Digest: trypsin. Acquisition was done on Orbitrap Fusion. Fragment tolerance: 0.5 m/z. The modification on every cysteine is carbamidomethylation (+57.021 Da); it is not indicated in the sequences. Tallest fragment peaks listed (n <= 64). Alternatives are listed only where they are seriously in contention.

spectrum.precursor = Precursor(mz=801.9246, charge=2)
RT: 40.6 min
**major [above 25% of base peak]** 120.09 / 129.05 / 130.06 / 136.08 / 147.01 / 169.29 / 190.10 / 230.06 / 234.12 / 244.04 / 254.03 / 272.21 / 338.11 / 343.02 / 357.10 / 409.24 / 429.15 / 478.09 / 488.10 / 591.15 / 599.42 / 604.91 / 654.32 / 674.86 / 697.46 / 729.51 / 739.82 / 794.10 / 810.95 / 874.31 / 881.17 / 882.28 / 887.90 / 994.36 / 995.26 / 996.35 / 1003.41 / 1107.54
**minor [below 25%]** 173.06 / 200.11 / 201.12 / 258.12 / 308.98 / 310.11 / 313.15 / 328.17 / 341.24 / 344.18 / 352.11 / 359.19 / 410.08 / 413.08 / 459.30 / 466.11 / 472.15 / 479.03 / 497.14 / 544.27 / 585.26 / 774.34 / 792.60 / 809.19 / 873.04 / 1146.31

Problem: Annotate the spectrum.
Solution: y1-H2O at 129.05, y1 at 147.01, y2 at 234.12, a3 at 310.11, b3 at 338.11, b4 at 409.24, b5-H2O at 478.09, b6-H2O at 591.15, y7 at 794.10, b8 at 809.19, y8 at 881.17, y9 at 994.36, y9 M+1 at 995.26, y10 at 1107.54

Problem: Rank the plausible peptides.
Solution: (-17.03)-QLIASILSDTACLSK
Probability correct: 0.99

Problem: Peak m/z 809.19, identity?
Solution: The peak at m/z 809.19 belongs to b8, i.e. the first 8 residues (QLIASILS), charge 1+.

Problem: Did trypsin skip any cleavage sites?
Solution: There are none.

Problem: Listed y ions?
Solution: y1, y2, y7, y8, y9 and y10.